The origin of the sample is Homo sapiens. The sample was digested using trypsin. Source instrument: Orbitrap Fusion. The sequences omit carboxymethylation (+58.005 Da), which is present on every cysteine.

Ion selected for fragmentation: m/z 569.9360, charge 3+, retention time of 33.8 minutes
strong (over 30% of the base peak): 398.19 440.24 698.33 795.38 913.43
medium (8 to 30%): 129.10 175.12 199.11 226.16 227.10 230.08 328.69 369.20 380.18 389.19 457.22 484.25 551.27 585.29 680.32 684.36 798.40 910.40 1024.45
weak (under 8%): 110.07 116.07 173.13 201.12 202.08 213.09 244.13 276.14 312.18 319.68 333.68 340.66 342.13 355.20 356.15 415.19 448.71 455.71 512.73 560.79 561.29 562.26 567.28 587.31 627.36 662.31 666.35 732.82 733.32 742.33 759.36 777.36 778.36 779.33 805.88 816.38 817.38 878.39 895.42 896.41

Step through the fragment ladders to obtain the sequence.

The neutral mass is 1706.786 Da for the 3+ precursor at m/z 569.9360.

Start at 19.018 (water plus a proton) and follow the y series from the C-terminus:
y1 175.12: +156.10 = R
y2 312.18: +137.06 = H
y3 369.20: +57.02 = G
y4 440.24: +71.04 = A
y6 698.33: +258.09 = maybe E + E
y7 795.38: +97.05 = P
y8 910.40: +115.02 = D
y9 1024.45: +114.05 = N
From the final y ion to the full peptide (MH+): 683.34 = a stretch of undetermined residues

b series | from N-terminus | start H+ (1.007):
b2 226.16: +225.15 = perhaps K + P (order unknown)
b3 355.20: +129.04 = E
b4 484.25: +129.05 = E
b5 585.29: +101.04 = T
b6 684.36: +99.07 = V
b7 798.40: +114.04 = N
b8 913.43: +115.03 = D

Combined: <225.15>EETVNDP<258.09>AGHR. These steps give only the mass of each gap.

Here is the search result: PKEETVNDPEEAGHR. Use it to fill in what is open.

- PK: calculated 225.148, observed 225.15
- EE: calculated 258.085, observed 258.09
The peptide's calculated mass is 1706.786 Da.

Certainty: confident
Peaks accounted for:
110.07  imm. H
173.13  internal TV-CO
175.12  y1
199.11  internal PE-CO
201.12  internal TV
202.08  internal ND-CO
213.09  internal DP
226.16  b2
227.10  internal PE
230.08  internal ND
276.14  y5-H2O++
312.18  y2
333.68  b6-H2O++
340.66  y6-H2O++
342.13  internal DPE
355.20  b3
356.15  internal PEE
369.20  y3
389.19  y7-H2O++
398.19  y7++
440.24  y4
448.71  b8-NH3++
455.71  y8++
457.22  b8++
484.25  b4
512.73  y9++
551.27  y5-H2O
562.26  y10++
567.28  b5-H2O
585.29  b5
666.35  b6-H2O
680.32  y6-H2O
684.36  b6
698.33  y6
732.82  y13-H2O++
733.32  y13-NH3++
777.36  y7-H2O
795.38  y7
798.40  b7
805.88  y14++
895.42  b8-H2O
896.41  b8-NH3
910.40  y8
913.43  b8
1024.45  y9